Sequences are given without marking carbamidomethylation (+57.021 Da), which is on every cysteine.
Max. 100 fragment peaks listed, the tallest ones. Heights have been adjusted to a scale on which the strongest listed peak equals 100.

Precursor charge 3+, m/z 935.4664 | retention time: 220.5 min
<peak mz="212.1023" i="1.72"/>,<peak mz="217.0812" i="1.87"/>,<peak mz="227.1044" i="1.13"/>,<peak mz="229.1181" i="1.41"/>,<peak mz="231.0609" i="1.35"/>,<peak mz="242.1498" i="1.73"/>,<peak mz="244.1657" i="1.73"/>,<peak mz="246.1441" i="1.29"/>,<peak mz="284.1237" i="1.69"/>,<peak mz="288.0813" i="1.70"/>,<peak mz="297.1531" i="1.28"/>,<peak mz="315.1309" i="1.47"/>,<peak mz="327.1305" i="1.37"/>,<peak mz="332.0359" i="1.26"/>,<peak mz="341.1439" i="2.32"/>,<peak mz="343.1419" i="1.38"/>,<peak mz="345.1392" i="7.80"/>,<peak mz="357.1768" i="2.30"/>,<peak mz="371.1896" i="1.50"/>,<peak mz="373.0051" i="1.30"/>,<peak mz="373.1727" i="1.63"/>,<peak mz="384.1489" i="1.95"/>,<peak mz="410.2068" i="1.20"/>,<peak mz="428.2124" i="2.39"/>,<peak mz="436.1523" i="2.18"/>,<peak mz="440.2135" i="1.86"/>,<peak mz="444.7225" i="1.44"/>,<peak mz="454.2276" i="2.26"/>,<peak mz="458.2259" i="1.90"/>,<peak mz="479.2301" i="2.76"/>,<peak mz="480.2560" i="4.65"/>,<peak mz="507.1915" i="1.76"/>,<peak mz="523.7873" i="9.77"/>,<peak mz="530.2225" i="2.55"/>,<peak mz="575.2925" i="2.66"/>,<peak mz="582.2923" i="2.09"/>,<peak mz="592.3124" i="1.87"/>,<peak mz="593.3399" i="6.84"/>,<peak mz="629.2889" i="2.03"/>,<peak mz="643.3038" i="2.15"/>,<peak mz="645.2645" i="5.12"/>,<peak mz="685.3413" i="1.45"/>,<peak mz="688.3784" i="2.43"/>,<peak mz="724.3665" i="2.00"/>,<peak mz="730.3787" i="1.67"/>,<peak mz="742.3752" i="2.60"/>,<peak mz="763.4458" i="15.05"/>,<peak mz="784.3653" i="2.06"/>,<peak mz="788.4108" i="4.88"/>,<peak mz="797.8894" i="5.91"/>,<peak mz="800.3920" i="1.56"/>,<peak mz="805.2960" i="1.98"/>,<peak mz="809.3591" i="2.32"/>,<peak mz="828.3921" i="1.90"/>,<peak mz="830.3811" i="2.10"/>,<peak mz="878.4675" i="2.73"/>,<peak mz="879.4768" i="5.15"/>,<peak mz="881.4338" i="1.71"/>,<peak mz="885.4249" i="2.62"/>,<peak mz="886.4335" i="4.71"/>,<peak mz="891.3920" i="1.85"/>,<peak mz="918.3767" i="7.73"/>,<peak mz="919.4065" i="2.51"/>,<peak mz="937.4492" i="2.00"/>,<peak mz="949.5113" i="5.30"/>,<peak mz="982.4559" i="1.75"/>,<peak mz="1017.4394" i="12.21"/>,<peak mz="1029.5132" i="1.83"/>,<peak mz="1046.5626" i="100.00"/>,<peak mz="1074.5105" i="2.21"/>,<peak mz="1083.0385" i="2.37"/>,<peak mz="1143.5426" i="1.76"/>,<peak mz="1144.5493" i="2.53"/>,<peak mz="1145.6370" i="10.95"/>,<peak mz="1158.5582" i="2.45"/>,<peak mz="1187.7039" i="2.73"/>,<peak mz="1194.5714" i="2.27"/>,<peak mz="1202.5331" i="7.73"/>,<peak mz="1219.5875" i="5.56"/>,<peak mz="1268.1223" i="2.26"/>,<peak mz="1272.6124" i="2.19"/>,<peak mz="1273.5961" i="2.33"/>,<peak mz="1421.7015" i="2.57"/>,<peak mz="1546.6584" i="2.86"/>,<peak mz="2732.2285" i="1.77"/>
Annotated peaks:
- 480.26: y4
- 593.34: y5
- 763.45: y7
- 878.47: y8
- 949.51: y9
- 1046.56: y10
- 523.79: y10 2+
- 1145.64: y11
- 229.12: b2
- 357.18: b3
- 428.21: b4
- 645.26: b6
- 805.30: b7
- 918.38: b8
- 1017.44: b9
- 1202.53: b11
- 1546.66: b14
- 410.21: b4-H2O
- 217.08: int(SE)
- 242.15: int(QL)
- 284.12: int(PAD)
- 315.13: int(DQA)
- 327.13: int(QSE-H2O)
- 341.14: int(PADG)
- 345.14: int(QSE)
- 371.19: int(EQL)
- 454.23: int(PADGI)
- 458.23: int(SEQL)
Proposed sequence: LDQAGCCIVGQSEQLVPADGILYAAR [high]
Mods: only the fixed ones; Elemental formula: C119H194N34O40S2; Cleavages seen: 16 of 25; Organism: Homo sapiens; Stretches of unproven order: L1-D2, G5-C6, G10-Q11, S12-Q14, G20-I21, Y23-R26

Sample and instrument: Sampled organism(s): Homo sapiens. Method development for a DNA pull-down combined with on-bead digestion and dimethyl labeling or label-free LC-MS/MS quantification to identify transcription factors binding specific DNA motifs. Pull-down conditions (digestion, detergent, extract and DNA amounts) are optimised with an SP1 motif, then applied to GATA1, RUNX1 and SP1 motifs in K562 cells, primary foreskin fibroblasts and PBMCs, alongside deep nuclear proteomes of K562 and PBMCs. Experimental condition: material: peripheral blood mononuclear cell nuclear extract; treatment: none (nuclear proteome); extract: nuclear extract, FASP digest; method: label-free, UPS2 spike-in. Precursors were fragmented using HCD.